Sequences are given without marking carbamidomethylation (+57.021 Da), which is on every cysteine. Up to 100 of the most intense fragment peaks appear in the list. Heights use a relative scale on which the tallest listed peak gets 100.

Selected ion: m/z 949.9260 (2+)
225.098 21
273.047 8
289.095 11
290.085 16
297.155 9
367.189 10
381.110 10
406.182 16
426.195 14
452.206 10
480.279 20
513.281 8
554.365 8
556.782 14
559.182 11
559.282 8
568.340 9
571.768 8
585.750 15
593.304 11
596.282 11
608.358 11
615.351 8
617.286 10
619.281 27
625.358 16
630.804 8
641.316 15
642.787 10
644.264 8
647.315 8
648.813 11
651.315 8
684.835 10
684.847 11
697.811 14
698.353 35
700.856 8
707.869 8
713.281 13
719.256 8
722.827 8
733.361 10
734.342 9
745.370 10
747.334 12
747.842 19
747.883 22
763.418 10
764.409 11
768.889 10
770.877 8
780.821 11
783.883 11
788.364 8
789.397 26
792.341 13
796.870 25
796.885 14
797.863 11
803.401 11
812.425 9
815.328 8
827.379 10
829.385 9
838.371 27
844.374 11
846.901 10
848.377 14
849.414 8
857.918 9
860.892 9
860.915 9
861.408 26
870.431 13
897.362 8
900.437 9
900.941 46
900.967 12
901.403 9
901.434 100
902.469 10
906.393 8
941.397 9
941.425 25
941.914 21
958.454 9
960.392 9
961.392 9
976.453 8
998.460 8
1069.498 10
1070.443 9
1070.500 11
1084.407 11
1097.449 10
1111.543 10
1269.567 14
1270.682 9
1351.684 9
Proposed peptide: SHPEVS[Phospho]IEHLGQVVQC 0.90; alternatively S[Phospho]HPEVSIEHLGQVVQC 0.05
Formula: C77H124N23O29PS; Calculated monoisotopic mass: 1897.8394 Da; Precursor mass error: -1.0 ppm; Explained intensity: 30%; Cleavages seen: 8 of 15; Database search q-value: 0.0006; Organism: Homo sapiens; Neutral mass: 1897.837 Da; Order taken from the database: P3-I7, E8-H9, L10-Q12
Fragment matches, assuming the first: 225.10 (b2), 289.10 (y2-H2O), 290.09 (y2-NH3), 406.18 (y3), 619.28 (b6-H3PO4), 648.81 (b12-H3PO4²⁺), 697.81 (b12²⁺), 698.35 (b13-H3PO4²⁺), 747.33 (b13²⁺), 747.84 (b13²⁺ M+1), 747.88 (b14-H3PO4²⁺), 788.36 (b14-NH3²⁺), 796.87 (b14²⁺), 803.40 (y7), 860.92 (b15²⁺), 861.41 (b8-H3PO4), 900.94 (p-H3PO4²⁺), 906.39 (y15²⁺), 941.43 (p-NH3²⁺), 998.46 (b9-H3PO4), 1069.50 (y9), 1070.50 (y9 M+1), 1111.54 (b10-H3PO4)

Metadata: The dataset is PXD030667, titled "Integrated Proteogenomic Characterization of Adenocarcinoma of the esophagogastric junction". The specimen is from Homo sapiens. The protein sample was treated with trypsin for digestion. Data acquired on autoflex.